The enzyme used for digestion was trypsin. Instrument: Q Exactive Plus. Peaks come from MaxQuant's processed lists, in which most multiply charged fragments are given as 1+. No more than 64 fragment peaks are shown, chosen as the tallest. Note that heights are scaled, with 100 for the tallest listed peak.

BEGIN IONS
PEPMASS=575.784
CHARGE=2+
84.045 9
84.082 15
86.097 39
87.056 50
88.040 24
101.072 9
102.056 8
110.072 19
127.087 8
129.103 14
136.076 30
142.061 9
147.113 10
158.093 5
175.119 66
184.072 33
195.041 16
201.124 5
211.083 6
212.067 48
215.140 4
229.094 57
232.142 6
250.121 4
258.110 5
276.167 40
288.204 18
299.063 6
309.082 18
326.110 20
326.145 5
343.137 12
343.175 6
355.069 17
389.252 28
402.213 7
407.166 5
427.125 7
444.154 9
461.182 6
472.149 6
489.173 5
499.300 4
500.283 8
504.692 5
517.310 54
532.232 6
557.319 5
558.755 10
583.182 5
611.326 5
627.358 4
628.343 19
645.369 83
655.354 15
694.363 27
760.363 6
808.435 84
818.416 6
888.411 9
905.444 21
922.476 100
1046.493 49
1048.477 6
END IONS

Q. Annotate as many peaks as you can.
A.
ion	m/z
y(1)	175.119
y(2)	276.167
y(3)	389.252
y(4)	517.310
y(5)	645.369
y(6)	808.435
y(7)	922.476
b(2)	229.094
b(3)	343.137
y(1)-17	158.093
y(4)-18	499.300
y(4)-17	500.283
y(5)-18	627.358
y(5)-17	628.343
y(7)-17	905.444
b(2)-18	211.083
b(2)-17	212.067
b(3)-17	326.110
b(4)-17	489.173
a(1)	87.056
int. LT	215.140
imm Q-17	84.045
imm L/I	86.097
imm Q	101.072
imm Y	136.076

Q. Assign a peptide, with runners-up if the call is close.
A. NNNYQQLTR
How sure: 99%
Next best: none in contention

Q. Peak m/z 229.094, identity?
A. m/z 229.094 is assigned as b(2), that is, the first 2 residues (NN), charge 1+.

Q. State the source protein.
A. Metal-dependent carboxypeptidase (HWQ14_17425, A0A7H8UHX9), residues 3 to 11; it is shared, with other genes numbering 3.

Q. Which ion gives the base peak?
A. The ion observed at m/z 922.476 is y(7). It represents the last 7 residues (NYQQLTR), charge 1+.

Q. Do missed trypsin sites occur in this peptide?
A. No, none.